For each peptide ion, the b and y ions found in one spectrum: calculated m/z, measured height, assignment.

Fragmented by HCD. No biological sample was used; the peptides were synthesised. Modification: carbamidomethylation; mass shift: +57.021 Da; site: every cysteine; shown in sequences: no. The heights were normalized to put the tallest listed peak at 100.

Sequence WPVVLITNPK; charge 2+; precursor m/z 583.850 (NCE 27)
<peaks>
147.1128	1 y1
244.1656	20 y2
284.1393	26 b2
358.2085	10 y3
383.2078	31 b3
442.2842	1 y8 2+
459.2562	21 y4
482.2762	11 b4
490.8106	100 y9 2+
572.3402	38 y5
595.3602	5 b5
685.4243	55 y6
708.4443	2 b6
784.4927	69 y7
883.5612	49 y8
923.5349	2 b8
980.6139	62 y9
</peaks>

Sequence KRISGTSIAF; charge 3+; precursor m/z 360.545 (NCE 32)
<peaks>
166.0863	100 y1
237.1234	13 y2
285.2033	3 b2
322.1979	3 b6 2+
365.7140	3 b7 2+
485.3195	2 b4
542.3409	3 b5
643.3886	5 b6
730.4206	28 b7
843.5047	4 b8
</peaks>

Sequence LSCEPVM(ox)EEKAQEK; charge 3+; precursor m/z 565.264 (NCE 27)
<peaks>
147.1128	3 y1
201.1234	26 b2
276.1554	2 y2
361.1540	3 b3
475.2511	3 y4
490.1966	4 b4
504.7370	4 y8 2+
554.2712	3 y9 2+
602.7975	100 y10 2+
667.3188	25 y11 2+
732.3887	2 y6
747.3342	78 y12 2+
790.8502	77 y13 2+
861.4312	2 y7
1008.4666	2 y8
1204.5878	5 y10
</peaks>

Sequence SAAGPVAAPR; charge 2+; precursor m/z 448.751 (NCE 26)
<peaks>
159.0764	54 b2
175.1190	1 y1
230.1135	23 b3
257.1608	1 y5 2+
272.1717	9 y2
287.1350	19 b4
305.6872	100 y6 2+
334.1979	28 y7 2+
343.2088	21 y3
369.7165	20 y8 2+
405.2350	4 y9 2+
414.2459	50 y4
483.2562	3 b6
513.3143	17 y5
554.2933	1 b7
610.3671	80 y6
667.3886	81 y7
738.4257	71 y8
</peaks>

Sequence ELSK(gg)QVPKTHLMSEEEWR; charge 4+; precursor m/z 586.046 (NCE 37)
<peaks>
175.1190	19 y1
243.1339	5 b2
361.1983	49 y2
490.2408	18 y3
514.9172	2 y12 3+
563.3168	5 b9 2+
572.3038	4 b4
608.7744	5 y9 2+
619.2834	30 y4
659.2982	8 y10 2+
700.3624	3 b5
723.3457	7 y11 2+
748.3260	20 y5
771.8721	38 y12 2+
821.4063	9 y13 2+
835.3581	100 y6
966.3986	71 y7
1079.4827	31 y8
1216.5415	14 y9
1317.5892	13 y10
1445.6842	3 y11
1542.7369	5 y12
</peaks>

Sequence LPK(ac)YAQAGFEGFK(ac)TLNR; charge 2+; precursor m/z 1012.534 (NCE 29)
<peaks>
175.1190	12 y1
211.1441	8 b2
289.1619	12 y2
381.2496	100 b3
402.2459	12 y3
503.2936	26 y4
544.3130	34 b4
615.3501	26 b5
673.3992	17 y5
743.4086	19 b6
814.4457	15 b7
820.4676	8 y6
871.4672	4 b8
877.4890	40 y7
907.4652	4 y15 2+
955.9916	34 y16 2+
1006.5316	25 y8
1018.5356	2 b9
1147.5782	5 b10
1153.6000	19 y9
1210.6215	86 y10
1281.6586	57 y11
1409.7172	39 y12
1480.7543	49 y13
1643.8176	31 y14
1813.9232	6 y15
</peaks>

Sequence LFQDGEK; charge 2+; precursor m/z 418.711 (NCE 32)
<peaks>
147.1128	31 y1
261.1598	13 b2
276.1554	3 y2
333.1768	71 y3
362.1690	5 y6 2+
448.2038	51 y4
576.2624	67 y5
723.3308	100 y6
</peaks>

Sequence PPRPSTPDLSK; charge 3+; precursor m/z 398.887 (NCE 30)
<peaks>
147.1128	29 y1
195.1128	2 b2
234.1448	33 y2
268.1530	1 b5 2+
280.1579	8 y5 2+
318.6768	6 b6 2+
347.2289	22 y3
351.2139	3 b3
424.7167	36 b8 2+
462.2558	6 y4
481.2587	3 b9 2+
500.7747	2 y9 2+
524.7747	2 b10 2+
535.2987	3 b5
549.3011	100 y10 2+
559.3086	19 y5
636.3464	7 b6
844.4411	11 y8
848.4261	29 b8
961.5101	2 b9
</peaks>

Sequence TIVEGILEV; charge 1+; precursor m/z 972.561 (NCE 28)
<peaks>
215.1390	19 b2
247.1288	14 y2
314.2074	26 b3
360.2129	15 y3
500.2715	81 b5
613.3555	100 b6
726.4396	25 b7
855.4822	25 b8
</peaks>

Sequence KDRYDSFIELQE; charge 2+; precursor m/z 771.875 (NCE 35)
<peaks>
148.0604	17 y1
244.1292	3 b2
276.1190	43 y2
383.1799	3 b6 2+
389.2031	9 y3
400.2303	8 b3
456.7141	38 b7 2+
513.2562	42 b8 2+
518.2457	2 y4
563.2936	5 b4
577.7775	57 b9 2+
634.3195	13 b10 2+
678.3206	37 b5
698.3488	3 b11 2+
765.3526	12 b6
912.4210	53 b7
1025.5051	42 b8
1154.5476	100 b9
1267.6317	17 b10
</peaks>